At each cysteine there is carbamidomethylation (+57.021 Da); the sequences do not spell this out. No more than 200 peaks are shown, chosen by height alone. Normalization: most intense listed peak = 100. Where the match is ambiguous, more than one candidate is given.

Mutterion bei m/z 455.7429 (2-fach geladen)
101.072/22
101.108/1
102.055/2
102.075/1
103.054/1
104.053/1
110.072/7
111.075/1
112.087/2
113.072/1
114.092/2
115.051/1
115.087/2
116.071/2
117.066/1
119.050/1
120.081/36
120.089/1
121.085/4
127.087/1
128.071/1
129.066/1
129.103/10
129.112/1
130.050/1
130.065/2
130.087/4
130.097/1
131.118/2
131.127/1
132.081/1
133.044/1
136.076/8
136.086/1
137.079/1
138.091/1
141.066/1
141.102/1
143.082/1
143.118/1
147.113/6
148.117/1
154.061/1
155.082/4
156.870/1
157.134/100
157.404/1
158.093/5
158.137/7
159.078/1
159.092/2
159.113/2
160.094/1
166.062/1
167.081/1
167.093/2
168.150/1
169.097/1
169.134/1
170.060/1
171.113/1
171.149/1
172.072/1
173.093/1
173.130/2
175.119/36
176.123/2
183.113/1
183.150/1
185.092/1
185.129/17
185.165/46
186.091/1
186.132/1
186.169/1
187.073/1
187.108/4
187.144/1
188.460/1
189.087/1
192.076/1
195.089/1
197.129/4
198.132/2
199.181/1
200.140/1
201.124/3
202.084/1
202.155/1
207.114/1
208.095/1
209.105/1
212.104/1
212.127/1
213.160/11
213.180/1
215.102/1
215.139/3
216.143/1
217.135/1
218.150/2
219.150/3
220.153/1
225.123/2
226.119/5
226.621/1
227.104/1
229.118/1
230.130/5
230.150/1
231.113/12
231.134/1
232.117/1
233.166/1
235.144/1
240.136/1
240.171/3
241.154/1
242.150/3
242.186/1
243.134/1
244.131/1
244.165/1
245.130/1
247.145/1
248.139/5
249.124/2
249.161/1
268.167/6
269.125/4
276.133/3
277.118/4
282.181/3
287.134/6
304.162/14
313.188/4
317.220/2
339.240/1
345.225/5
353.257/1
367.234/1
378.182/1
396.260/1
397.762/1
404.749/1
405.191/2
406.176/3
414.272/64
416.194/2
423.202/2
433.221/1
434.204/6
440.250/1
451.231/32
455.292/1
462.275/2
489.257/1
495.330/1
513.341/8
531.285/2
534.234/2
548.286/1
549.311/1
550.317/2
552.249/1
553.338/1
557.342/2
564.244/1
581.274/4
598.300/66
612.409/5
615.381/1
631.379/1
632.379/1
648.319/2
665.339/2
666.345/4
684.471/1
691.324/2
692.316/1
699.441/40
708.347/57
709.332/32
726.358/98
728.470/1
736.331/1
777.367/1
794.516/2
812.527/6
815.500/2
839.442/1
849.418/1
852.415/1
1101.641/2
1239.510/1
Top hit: AIQFFER (0.99)
Modified residues: none | Monoisotopic mass: 909.4709 Da | Explained intensity: 59% | Backbone bonds with an ion: 6 of 6 | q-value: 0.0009 | Source protein: Intraflagellar transport protein IFT88, putative (Tb11.55.0006, Q386Y0) | Protein positions: 638-644 | Species: Trypanosoma brucei | Neutral mass: 909.471 Da | Order not fixed by the main ion series: none
Identified fragments:
101.07	imm(Q)
102.06	imm(E)
102.08	imm(Q) isotope
112.09	imm(R-NH3)
120.08	imm(F)
121.09	imm(F) isotope
129.11	imm(R)
157.13	a2
158.09	y1-NH3
158.14	a2 isotope
175.12	y1
176.12	y1 isotope
185.13	b2
186.13	b2 isotope
242.15	IQ internal
248.14	QF-CO internal
249.12	FE-CO internal
276.13	QF internal
277.12	FE internal
287.13	y2-NH3
304.16	y2
313.19	b3
423.20	QFF internal
433.22	y3-H2O
434.20	y3-NH3
451.23	y3
552.25	QFFE internal
581.27	y4-NH3
598.30	y4
708.35	y5-H2O
709.33	y5-NH3
726.36	y5
839.44	y6

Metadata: The sample was sourced from Trypanosoma brucei. Sample conditions: material: cells; time: bloodstream form. Enzyme used for proteolysis: trypsin. Data were collected on Q Exactive. Where isotope peaks gave a fragment's charge, it was converted to its singly charged m/z.